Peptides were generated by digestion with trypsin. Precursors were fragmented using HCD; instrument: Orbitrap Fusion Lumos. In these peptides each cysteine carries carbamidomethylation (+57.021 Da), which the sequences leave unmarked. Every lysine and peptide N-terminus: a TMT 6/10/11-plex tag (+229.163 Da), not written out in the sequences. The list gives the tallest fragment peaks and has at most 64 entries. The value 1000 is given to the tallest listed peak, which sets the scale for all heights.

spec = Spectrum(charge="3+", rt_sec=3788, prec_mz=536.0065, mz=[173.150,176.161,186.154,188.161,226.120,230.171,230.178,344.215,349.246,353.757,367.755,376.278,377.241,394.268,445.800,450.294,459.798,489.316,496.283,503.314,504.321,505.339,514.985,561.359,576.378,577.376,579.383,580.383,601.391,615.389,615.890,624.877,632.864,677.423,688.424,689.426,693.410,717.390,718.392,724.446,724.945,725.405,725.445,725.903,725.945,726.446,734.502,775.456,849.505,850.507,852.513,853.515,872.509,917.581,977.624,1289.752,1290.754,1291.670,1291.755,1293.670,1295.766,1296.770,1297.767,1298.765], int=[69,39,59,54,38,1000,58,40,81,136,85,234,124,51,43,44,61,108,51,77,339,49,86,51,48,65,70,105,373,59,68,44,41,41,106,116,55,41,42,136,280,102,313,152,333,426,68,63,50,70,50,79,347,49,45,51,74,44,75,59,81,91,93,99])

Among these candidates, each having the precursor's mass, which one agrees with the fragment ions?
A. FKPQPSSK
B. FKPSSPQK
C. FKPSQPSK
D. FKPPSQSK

Choice B, FKPSSPQK.

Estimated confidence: firm
Annotation: whole tag = 230.171; a1 = 349.246; b2++ = 367.755; y1 = 376.278; b1 = 377.241; b4++ = 459.798; b5++ = 503.314; y3 = 601.391; y7++ = 615.389; y7++ iso1 = 615.890; y4 = 688.424; b2 = 734.502; y5 = 775.456; y6 = 872.509